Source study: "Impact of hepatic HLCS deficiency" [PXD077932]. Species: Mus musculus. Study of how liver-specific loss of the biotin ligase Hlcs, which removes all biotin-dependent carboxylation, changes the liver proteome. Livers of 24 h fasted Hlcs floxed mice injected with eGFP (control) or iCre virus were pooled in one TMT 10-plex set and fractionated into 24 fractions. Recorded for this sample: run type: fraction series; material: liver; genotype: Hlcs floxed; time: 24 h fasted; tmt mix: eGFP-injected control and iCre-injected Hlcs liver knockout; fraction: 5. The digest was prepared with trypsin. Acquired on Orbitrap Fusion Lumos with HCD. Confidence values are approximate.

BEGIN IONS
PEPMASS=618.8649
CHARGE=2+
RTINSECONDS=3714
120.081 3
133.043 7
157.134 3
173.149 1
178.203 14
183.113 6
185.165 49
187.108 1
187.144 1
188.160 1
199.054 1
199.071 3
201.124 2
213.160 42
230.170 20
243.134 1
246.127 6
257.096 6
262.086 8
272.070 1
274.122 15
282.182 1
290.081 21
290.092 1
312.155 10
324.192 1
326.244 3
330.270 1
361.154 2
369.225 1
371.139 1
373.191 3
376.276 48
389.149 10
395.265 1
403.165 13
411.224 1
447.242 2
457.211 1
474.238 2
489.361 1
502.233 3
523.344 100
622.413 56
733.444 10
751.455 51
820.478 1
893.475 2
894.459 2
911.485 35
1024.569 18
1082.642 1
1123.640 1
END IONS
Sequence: LVLC(+57.02)EVFK(+229.16) (confident, 99%)
Molecular formula: C55[13C]4H98N11[15N]O14S
Monoisotopic mass: 1235.7151 Da
Error: +0.1 ppm
Backbone bonds with an ion: 7 of 7
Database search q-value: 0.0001
Stretches of unproven order: none
Peak annotations: 376.276 = y1 +K(+229.16); 523.344 = y2 +F; 622.413 = y3 +V; 751.455 = y4 +E; 911.485 = y5 +C(+57.02); 1024.569 = y6 +L; 1123.640 = y7 +V; 213.160 = b2 +LV; 326.244 = b3 +L; 733.444 = y4-H2O; 893.475 = y5-H2O; 894.459 = y5-NH3; 447.242 = y5-H2O++; 185.165 = a2; 246.127 = internal-LC(+57.02)-CO; 262.086 = internal-C(+57.02)E-CO; 272.070 = internal-C(+57.02)E-H2O; 274.122 = internal-LC(+57.02); 290.081 = internal-C(+57.02)E; 371.139 = internal-C(+57.02)EV-H2O; 373.191 = internal-VLC(+57.02); 389.149 = internal-C(+57.02)EV; 403.165 = internal-LC(+57.02)E; 502.233 = internal-VLC(+57.02)E; 120.081 = immonium F; 133.043 = immonium C(cam); 230.170 = cleaved tag